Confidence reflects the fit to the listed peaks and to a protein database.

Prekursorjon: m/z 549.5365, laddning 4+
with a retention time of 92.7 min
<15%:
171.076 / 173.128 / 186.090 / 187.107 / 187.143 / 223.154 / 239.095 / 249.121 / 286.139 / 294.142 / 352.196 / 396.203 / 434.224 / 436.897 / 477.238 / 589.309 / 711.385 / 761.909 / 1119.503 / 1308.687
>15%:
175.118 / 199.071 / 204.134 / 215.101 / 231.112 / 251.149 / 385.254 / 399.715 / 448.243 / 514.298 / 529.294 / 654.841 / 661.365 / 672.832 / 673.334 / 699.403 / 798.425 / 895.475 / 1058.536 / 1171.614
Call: ESLTGNATLHLYPHFEPLR
Match probability: 0.99
Alternatives: -
Mods: none; Molecular formula: C100H151N27O29; Precursor mass error: -0.1 ppm; Matched intensity: 60%; Backbone bonds with an ion: 11 of 18; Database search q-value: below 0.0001; From protein: Dynamin N-terminal domain-containing protein (MEDL_31692, A0A8S3SIR4); Residues the ladder does not order: E1-A7, P17-L18
Peak assignments: 175.118 [y1]; 199.071 [b2-H2O]; 223.154 [internal LH-CO]; 251.149 [internal LH]; 352.196 [internal TLH]; 385.254 [y3]; 399.715 [y6²⁺]; 436.897 [y10³⁺]; 448.243 [y7²⁺]; 514.298 [y4]; 654.841 [y10²⁺]; 661.365 [y5]; 711.385 [y11²⁺]; 761.909 [y12²⁺]; 798.425 [y6]; 895.475 [y7]; 1058.536 [y8]; 1171.614 [y9]; 1308.687 [y10]

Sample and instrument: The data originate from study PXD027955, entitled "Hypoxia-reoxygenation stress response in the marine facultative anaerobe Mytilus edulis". Sample organism: Mytilus edulis. The digestion used trypsin. The instrument used was Q Exactive.